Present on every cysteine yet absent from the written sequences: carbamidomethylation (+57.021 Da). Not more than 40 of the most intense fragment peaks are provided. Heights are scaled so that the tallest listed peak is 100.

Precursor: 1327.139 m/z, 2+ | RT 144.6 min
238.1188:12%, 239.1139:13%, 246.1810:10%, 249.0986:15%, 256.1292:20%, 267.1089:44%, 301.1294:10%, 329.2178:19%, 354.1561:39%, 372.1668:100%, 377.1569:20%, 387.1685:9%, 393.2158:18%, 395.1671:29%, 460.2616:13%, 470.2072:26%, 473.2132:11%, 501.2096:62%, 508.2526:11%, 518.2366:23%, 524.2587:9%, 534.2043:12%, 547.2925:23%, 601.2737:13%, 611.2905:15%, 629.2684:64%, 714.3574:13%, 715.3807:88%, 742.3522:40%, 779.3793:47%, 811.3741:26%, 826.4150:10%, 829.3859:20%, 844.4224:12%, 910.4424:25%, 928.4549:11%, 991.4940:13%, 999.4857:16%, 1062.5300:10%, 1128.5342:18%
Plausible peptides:
#1 AYHEQLSVAEITNAAFEPASMM[+15.9949]VK (good)
Modified residues: oxidation on M22
Theoretical neutral mass: 2652.2564 Da
Explained intensity: 94%
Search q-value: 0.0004
Assignments:
ion	m/z
internal PAS-H2O	238.1188
internal HE-CO	239.1139
y_2	246.1810
internal HE-H2O	249.0986
internal PAS	256.1292
internal HE	267.1089
internal YH	301.1294
y_3-CH4SO	329.2178
b_3-H2O	354.1561
b_3	372.1668
internal HEQ-H2O	377.1569
internal PASM	387.1685
y_3	393.2158
internal HEQ	395.1671
y_4-CH4SO	460.2616
a_4	473.2132
b_4	501.2096
internal HEQL	508.2526
y_4	524.2587
internal PASMM[+15.9949]	534.2043
y_5-CH4SO	547.2925
a_5	601.2737
y_5	611.2905
b_5	629.2684
a_6	714.3574
y_7-CH4SO	715.3807
b_6	742.3522
y_7	779.3793
b_7-H2O	811.3741
b_7	829.3859
y_8-CH4SO	844.4224
b_8-H2O	910.4424
b_8	928.4549
y_9-CH4SO	991.4940
b_9	999.4857
y_10-CH4SO	1062.5300
b_10	1128.5342

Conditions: Sample species: Chlamydomonas reinhardtii. The study characterises the ciliary glycocalyx of Chlamydomonas reinhardtii, whose main component is the mucin-like glycoprotein FMG1B, using cryo-EM, cryo-ET and proteomics, and compares wild type with fmg1b and fmg1a-fmg1b mutants. The runs deposited here are in-source CID LC-MS/MS analyses of isolated cilia from the wild-type strain, used to identify N-glycosites of FMG1B. The sample: strain: M32; genotype: wild type; material: isolated cilia. Protein cleavage by trypsin. Data were collected with HCD fragmentation on Q Exactive HF.